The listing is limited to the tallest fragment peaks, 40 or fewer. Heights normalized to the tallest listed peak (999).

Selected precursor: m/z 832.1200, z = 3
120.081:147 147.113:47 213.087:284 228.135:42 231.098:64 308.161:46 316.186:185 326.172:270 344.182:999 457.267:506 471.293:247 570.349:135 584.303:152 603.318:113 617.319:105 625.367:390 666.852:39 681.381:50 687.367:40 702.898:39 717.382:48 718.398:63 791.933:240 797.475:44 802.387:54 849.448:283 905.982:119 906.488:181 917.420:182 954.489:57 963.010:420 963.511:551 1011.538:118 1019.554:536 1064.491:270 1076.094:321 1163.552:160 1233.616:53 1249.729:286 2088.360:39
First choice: [+42.0106]-STLLLNLDFGEPPPKKALEGNAK
Est. probability: 0.90
Modified residues: acetylation on the N-terminus | Theoretical neutral mass: 2493.3479 Da | Precursor mass error: -3.9 ppm | Cleavages seen: 10 of 22 | Protein's organism: Homo sapiens | Residues the ladder does not order: S1-T2, G10-E11, P12-A22
Assigned peaks: 147.113 [y1+ +K]; 1249.729 [y12+]; 625.367 [y12++]; 718.398 [y14++ +GE]; 791.933 [y15++ +F]; 849.448 [y16++ +D]; 905.982 [y17++ +L]; 963.010 [y18++ +N]; 1019.554 [y19++ +L]; 1076.094 [y20++ +L]; 231.098 [b2+ +[+42.0106]-ST]; 344.182 [b3+ +L]; 457.267 [b4+ +L]; 570.349 [b5+ +L]; 797.475 [b7+ +NL]; 681.381 [y13-NH3++]; 954.489 [y18-NH3++]; 213.087 [b2-H2O+]; 326.172 [b3-H2O+]; 316.186 [a3+]; 228.135 [int(LN)]; 120.081 [Imm-F]; 906.488 [y17++ 13C]; 963.511 [y18++ 13C]

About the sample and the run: Sample source (organism): Homo sapiens. Sample details: strain: K562; material: cytoplasmic fraction; extract: total protein; method: nanoLC-MS/MS Q Exactive Plus, data-dependent. Proteolytic enzyme: trypsin. The experiment used HCD for fragmentation.